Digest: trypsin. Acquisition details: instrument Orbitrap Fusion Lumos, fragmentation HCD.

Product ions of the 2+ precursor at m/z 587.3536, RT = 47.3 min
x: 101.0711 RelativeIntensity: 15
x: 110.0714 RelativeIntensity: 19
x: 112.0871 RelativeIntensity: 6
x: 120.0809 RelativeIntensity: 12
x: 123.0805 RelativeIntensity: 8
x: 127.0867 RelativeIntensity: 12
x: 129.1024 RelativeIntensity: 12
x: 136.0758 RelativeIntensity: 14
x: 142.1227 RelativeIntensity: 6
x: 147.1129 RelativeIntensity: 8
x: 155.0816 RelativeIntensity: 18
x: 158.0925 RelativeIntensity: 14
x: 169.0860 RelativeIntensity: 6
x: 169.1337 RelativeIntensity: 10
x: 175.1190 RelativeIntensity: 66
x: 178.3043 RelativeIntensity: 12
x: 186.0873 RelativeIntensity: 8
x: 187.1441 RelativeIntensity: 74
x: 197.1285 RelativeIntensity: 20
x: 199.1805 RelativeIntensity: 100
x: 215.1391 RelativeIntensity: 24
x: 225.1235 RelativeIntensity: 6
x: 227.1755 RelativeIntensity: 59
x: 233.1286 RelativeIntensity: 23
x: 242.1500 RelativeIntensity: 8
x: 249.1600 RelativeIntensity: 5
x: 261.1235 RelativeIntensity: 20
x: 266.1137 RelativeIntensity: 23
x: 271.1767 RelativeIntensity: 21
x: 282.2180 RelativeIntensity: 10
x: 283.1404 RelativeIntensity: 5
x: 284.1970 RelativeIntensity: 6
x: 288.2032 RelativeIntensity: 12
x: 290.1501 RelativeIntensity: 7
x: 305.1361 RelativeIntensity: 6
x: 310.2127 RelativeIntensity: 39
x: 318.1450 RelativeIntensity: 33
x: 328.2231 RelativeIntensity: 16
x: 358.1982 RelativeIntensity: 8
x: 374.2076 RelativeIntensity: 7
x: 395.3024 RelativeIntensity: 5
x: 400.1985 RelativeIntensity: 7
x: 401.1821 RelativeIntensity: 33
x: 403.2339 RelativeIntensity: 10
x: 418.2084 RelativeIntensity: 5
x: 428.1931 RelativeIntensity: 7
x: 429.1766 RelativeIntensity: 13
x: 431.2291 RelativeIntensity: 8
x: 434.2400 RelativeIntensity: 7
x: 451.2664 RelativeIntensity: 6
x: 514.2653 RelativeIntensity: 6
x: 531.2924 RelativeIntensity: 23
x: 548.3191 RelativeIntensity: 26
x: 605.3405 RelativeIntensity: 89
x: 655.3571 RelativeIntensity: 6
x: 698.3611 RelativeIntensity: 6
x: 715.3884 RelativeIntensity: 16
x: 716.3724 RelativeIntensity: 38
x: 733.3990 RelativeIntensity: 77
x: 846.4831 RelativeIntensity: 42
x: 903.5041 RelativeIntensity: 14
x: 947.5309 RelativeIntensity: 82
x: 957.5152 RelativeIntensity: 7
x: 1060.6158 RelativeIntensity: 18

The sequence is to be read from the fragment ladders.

Neutral mass 1172.693 Da (precursor m/z 587.3536, 2+).

y fragments, read from the C-terminus, starting with one water and one proton (19.018):
y1 175.1190: +156.1012 = R
y2 288.2032: +113.0842 = L/I
y3 451.2664: +163.0632 = Y
y4 548.3191: +97.0527 = P
y5 605.3405: +57.0214 = G
y6 733.3990: +128.0585 = Q
y7 846.4831: +113.0841 = L/I
y8 947.5309: +101.0478 = T
y9 1060.6158: +113.0849 = L/I
MH+ exceeds the last y ion by 113.08, corresponding to L/I

b fragments, read from the N-terminus, starting with one proton (1.007):
b2 227.1755: +226.1682 = possibly L/I + L/I
b3 328.2231: +101.0476 = T

The match is ILTIQGPYLR (calculated mass 1172.692 Da). Telling L from I takes more than these masses.

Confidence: secure
Identified fragments: 199.18 = a2 | 605.34 = y5 | 947.53 = y8 | 733.40 = y6 | 187.14 = LT-CO internal | 175.12 = y1 | 227.18 = b2 | 846.48 = y7 | 310.21 = b3-H2O | 716.37 = y6-NH3 | 318.15 = GPY internal | 548.32 = y4 | 215.14 = LT internal | 233.13 = PY-CO internal | 531.29 = y4-NH3 | 271.18 = y2-NH3 | 261.12 = PY internal | 197.13 = LT-H2O internal | 155.08 = GP internal | 1060.62 = y9 | 328.22 = b3 | 101.07 = Q immonium | 136.08 = Y immonium | 158.09 = y1-NH3 | 127.09 = GP-CO internal | 288.20 = y2 | 242.15 = IQ internal | 186.09 = QG internal | 431.23 = GPYL internal | 434.24 = y3-NH3 | 374.21 = PYL internal | 451.27 = y3 | 112.09 = R-NH3 immonium | 283.14 = QGP internal